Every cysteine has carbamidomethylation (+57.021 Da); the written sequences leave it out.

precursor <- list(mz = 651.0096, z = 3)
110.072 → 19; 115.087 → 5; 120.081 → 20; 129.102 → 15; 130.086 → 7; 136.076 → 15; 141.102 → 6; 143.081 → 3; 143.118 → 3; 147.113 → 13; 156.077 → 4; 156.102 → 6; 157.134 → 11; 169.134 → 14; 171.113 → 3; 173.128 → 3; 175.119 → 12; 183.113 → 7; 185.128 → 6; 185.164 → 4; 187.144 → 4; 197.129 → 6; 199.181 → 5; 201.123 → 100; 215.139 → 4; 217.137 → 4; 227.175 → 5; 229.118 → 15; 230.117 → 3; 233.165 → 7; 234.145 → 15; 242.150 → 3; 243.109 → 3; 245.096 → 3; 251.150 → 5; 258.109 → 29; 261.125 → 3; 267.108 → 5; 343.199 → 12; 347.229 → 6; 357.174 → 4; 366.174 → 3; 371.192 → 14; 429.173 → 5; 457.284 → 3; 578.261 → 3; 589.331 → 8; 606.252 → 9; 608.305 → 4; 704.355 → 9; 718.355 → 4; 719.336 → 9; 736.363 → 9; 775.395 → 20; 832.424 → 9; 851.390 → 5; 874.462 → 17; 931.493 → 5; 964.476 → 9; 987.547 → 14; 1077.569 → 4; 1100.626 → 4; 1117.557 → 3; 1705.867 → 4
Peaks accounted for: 147.113 [y1]; 234.145 [y2]; 347.229 [y3]; 589.331 [y5]; 704.355 [y6]; 775.395 [y7]; 874.462 [y8]; 987.547 [y9]; 1100.626 [y10]; 229.118 [b2]; 357.174 [b3]; 851.390 [b7]; 964.476 [b8]; 129.102 [y1-H2O]; 130.086 [y1-NH3]; 1705.867 [y15-NH3]; 201.123 [a2]; 143.118 [internal-VA-CO]; 171.113 [internal-VA]; 199.181 [internal-LL-CO]; 227.175 [internal-LL]; 242.150 [internal-IQ]; 243.109 [internal-NQ]; 251.150 [internal-HL]; 258.109 [internal-QE]; 267.108 [internal-EH]; 366.174 [internal-VEH]; 371.192 [internal-IQE]; 429.173 [internal-ADNQ]; 110.072 [imm. H]
Assignment: DIQEVEHLLVADNQISK (confident, 99%)
Error: +0.6 ppm; Matched intensity: 62%; Precursor neutral mass: 1950.007 Da; Stretches of unproven order: D1-I2, E4-H7, N13-Q14

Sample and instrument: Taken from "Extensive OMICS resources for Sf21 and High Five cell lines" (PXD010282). Organisms in this study: Spodoptera frugiperda and Trichoplusia ni. Recorded for this sample: strain: Sf21; material: cells; extract: tryptic peptides, high pH reversed-phase prefractionated; method: MaxQuant Andromeda peak list, HCD FTMS. Enzymatic digestion was performed using trypsin. These are deconvoluted peaks, so an ion of higher charge, the precursor included, can appear at its 1+ m/z.